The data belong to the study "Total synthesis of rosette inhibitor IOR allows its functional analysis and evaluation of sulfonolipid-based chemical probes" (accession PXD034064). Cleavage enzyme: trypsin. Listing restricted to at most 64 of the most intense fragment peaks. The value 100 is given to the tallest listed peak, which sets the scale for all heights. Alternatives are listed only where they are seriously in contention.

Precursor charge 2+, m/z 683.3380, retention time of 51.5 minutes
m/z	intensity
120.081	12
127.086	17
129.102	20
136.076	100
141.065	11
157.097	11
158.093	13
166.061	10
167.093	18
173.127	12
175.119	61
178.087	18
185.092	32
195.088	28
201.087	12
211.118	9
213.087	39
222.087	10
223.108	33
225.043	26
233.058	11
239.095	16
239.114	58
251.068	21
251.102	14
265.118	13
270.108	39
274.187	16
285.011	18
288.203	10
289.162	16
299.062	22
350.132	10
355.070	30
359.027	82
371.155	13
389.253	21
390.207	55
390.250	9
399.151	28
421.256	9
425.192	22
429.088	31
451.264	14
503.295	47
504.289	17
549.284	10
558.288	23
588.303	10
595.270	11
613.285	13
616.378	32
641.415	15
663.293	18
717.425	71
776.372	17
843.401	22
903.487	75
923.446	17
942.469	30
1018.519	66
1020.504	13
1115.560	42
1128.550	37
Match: YSPDGETLITGGR - secure, 99%
PTMs: none | Monoisotopic mass: 1364.6572 Da | Intensity explained: 45% | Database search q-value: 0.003 | Protein: WD-40 repeat-containing protein (GCM10007049_37540, A0A918QBU7) | Position in protein: 190-202 | Species: Echinicola pacifica | Measured neutral mass: 1364.661 Da
Annotated peaks: 136.076 Y immonium, 158.093 y1-NH3, 175.119 y1, 223.108 a2, 251.102 b2, 270.108 internal-PDG, 289.162 y3, 390.207 y4, 399.151 internal-PDGE, 503.295 y5, 549.284 y11-H2O^2+, 558.288 y11^2+, 613.285 internal-PDGETL, 616.378 y6, 717.425 y7, 903.487 y9, 1018.519 y10, 1115.560 y11